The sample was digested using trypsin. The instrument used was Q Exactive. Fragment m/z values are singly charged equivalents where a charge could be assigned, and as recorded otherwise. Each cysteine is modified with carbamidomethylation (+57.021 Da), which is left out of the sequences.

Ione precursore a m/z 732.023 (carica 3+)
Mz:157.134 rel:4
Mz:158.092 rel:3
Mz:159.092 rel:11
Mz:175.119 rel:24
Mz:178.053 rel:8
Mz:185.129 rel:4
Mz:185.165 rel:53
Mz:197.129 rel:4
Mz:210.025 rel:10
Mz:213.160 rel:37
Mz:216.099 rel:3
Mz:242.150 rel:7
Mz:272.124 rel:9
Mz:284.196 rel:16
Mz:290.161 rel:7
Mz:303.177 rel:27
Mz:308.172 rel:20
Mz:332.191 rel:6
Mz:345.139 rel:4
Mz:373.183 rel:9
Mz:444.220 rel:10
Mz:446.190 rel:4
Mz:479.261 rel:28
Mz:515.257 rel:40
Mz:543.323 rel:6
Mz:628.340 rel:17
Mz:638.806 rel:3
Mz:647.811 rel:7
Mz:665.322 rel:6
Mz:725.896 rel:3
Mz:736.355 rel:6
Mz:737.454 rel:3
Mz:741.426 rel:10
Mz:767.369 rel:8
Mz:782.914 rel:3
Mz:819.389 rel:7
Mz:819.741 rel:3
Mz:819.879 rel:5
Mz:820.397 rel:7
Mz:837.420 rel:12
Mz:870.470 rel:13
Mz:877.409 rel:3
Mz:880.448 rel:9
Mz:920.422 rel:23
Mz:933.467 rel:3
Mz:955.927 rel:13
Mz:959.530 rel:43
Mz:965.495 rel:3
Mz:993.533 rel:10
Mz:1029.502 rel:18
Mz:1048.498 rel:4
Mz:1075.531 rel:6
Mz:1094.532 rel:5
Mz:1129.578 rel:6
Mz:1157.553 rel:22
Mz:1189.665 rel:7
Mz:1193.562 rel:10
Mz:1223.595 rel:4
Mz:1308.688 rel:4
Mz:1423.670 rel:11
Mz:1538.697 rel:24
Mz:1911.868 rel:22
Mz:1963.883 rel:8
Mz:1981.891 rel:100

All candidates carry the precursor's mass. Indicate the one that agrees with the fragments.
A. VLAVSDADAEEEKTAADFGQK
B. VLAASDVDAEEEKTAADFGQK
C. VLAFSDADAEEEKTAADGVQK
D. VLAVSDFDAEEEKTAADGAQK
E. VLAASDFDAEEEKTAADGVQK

B
The matched b and y ions number 14 for A, 16 for B, 5 for C, 5 for D and 6 for E.

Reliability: very high
Peak assignments: y19 (1981.891) | a2 (185.165) | b2 (213.160) | y4 (479.261) | y14 (1538.697) | y17^2 (920.422) | b3 (284.196) | y18^2 (955.927) | y8 (837.420) | y13 (1423.670) | y19-H2O (1963.883) | y8-NH3 (820.397) | y15^2 (819.389) | y3 (332.191) | y7 (736.355) | y6 (665.322) | y10 (1094.532) | y11 (1223.595) | AASD internal (345.139) | LA internal (185.129) | LA-CO internal (157.134) | y9 (965.495)